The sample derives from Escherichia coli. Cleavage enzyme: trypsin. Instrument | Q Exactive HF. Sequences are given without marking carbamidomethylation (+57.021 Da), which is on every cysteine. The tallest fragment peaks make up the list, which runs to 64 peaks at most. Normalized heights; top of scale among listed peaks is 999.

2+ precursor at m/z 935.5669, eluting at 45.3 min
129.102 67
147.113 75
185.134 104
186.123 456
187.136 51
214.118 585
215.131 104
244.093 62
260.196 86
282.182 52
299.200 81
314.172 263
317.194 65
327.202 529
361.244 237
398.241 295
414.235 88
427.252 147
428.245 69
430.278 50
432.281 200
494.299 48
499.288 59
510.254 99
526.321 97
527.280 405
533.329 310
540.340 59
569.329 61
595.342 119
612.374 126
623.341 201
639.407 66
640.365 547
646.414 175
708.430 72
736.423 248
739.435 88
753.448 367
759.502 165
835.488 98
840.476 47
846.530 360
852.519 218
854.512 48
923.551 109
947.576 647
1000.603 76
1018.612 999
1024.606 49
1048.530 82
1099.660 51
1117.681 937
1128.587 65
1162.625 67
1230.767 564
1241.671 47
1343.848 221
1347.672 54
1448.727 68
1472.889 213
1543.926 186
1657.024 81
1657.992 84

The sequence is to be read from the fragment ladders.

The precursor ion (m/z 935.5669, charge 2+) has a neutral mass of 1869.119 Da.

y ions, from the C-terminus, starting at water plus a proton (19.018):
y1 147.113: +128.095 = K
y2 260.196: +113.083 = L/I
y3 361.244: +101.048 = T
y4 432.281: +71.037 = A
y5 533.329: +101.048 = T
y6 646.414: +113.085 = L/I
y7 759.502: +113.088 = L/I
y8 846.530: +87.028 = S
y9 947.576: +101.046 = T
y10 1018.612: +71.036 = A
y11 1117.681: +99.069 = V
y12 1230.767: +113.086 = L/I
y13 1343.848: +113.081 = L/I
y14 1472.889: +129.041 = E
y15 1543.926: +71.037 = A
y16 1657.024: +113.098 = L/I
From the last y ion up to MH+: 213.10 = tentatively N + V, order unknown

b series, N-terminal end first, starting from the mass of a proton (1.007):
b2 214.118: +213.111 = tentatively G + R, or N + V, order unknown
b3 327.202: +113.084 = L/I
b4 398.241: +71.039 = A
b5 527.280: +129.039 = E
b6 640.365: +113.085 = L/I
b7 753.448: +113.083 = L/I
b8 852.519: +99.071 = V
b9 923.551: +71.032 = A
b10 1024.606: +101.055 = T

Combined: [213.111]LAELLVATSLLTATLK. These steps give only the mass of each gap. Read L as L or I.

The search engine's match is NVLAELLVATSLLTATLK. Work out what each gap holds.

213.111 = NV (calculated 213.111)
Peptide mass: 1869.119 Da (calculated).

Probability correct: 99%
Ions assigned: 147.113 is y1+ | 260.196 is y2+ | 361.244 is y3+ | 432.281 is y4+ | 533.329 is y5+ | 646.414 is y6+ | 759.502 is y7+ | 846.530 is y8+ | 947.576 is y9+ | 1018.612 is y10+ | 1117.681 is y11+ | 1230.767 is y12+ | 1343.848 is y13+ | 1472.889 is y14+ | 1543.926 is y15+ | 1657.024 is y16+ | 214.118 is b2+ | 327.202 is b3+ | 398.241 is b4+ | 527.280 is b5+ | 640.365 is b6+ | 753.448 is b7+ | 852.519 is b8+ | 923.551 is b9+ | 1024.606 is b10+ | 129.102 is y1-H2O+ | 1000.603 is y10-H2O+ | 1099.660 is y11-H2O+ | 510.254 is b5-NH3+ | 623.341 is b6-NH3+ | 736.423 is b7-NH3+ | 835.488 is b8-NH3+ | 186.123 is a2+ | 499.288 is a5+ | 612.374 is a6+ | 314.172 is internal-LAE | 427.252 is internal-LAEL
Further peaks fit a co-eluting peptide: LKDMALEDVLIITGELDENLFLAAR, charge 3, m/z 934.83; its peaks: 317.194 is y3+ | 430.278 is y4+ | 1241.671 is b11+ | 1448.727 is y13+